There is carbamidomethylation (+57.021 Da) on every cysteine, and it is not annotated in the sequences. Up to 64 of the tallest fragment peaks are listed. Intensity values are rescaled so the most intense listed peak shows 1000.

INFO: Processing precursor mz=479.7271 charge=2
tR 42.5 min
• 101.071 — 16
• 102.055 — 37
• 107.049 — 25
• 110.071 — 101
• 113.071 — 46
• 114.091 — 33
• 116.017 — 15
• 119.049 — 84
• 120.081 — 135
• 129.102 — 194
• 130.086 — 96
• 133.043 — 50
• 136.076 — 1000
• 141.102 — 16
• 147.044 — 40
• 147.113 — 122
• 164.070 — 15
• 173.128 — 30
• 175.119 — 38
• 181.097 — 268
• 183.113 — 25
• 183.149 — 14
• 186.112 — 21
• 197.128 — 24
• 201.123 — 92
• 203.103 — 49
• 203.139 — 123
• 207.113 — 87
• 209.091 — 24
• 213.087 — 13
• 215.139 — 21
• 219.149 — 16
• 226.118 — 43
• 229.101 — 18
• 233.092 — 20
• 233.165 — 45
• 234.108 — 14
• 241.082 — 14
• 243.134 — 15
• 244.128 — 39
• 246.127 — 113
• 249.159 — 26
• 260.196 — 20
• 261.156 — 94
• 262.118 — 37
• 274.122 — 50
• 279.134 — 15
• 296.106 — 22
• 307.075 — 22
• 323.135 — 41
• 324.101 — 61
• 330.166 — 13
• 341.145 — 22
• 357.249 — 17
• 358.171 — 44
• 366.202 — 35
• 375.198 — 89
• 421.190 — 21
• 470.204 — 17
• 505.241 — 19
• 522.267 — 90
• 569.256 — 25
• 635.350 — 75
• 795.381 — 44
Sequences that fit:
1. YCLFNNK (confident)
PTMs: only the fixed ones
Calculated mass: 957.4378 Da
Explained intensity: 59%
Backbone bonds with an ion: 6 of 6
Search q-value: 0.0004
Residues the ladder does not order: none
Fragment assignments: imm Y (136.08), y1-H2O (129.10), imm F (120.08), y1 (147.11), int(CL-CO) (246.13), y1-NH3 (130.09), y2 (261.16), y4 (522.27), y3 (375.20), y5 (635.35), b2 (324.10), int(CL) (274.12), imm C(cam) (133.04), y3-NH3 (358.17), y6 (795.38), y2-NH3 (244.13), int(FN) (262.12), a2 (296.11), int(CLF) (421.19), y4-NH3 (505.24)

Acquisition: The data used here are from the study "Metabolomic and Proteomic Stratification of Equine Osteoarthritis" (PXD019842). Organism of origin: Equus caballus. Sample details: material: synovial fluid; extract: ProteoMiner depleted. The proteins were cleaved with trypsin. Data acquired on Q Exactive.